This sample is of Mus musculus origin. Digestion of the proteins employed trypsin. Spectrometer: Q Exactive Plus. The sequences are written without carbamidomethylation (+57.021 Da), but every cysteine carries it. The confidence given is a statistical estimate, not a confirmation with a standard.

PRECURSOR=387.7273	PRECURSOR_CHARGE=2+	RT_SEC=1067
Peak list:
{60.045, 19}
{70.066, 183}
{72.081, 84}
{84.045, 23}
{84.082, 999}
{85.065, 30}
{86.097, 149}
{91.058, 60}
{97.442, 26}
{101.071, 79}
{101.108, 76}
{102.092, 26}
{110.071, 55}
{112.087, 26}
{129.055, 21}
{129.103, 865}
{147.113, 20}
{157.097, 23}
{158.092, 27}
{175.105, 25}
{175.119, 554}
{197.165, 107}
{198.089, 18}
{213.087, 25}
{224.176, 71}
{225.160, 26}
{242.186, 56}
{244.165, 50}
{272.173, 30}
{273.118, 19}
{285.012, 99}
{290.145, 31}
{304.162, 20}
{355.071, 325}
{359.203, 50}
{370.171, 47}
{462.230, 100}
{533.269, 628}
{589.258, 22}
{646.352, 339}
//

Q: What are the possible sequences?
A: KLAGTER (99%)

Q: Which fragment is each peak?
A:
mz,ion
84.045,Imm-E-H2O
84.082,Imm-K-NH3
86.097,Imm-L/I
101.108,a1
112.087,Imm-R-NH3
158.092,y1-NH3
175.119,y1
224.176,b2-H2O
225.160,b2-NH3
242.186,b2
304.162,y2
462.230,y4
533.269,y5
646.352,y6

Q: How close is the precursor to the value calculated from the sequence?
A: The theoretical m/z is 387.7271, which gives an error of +0.6 ppm.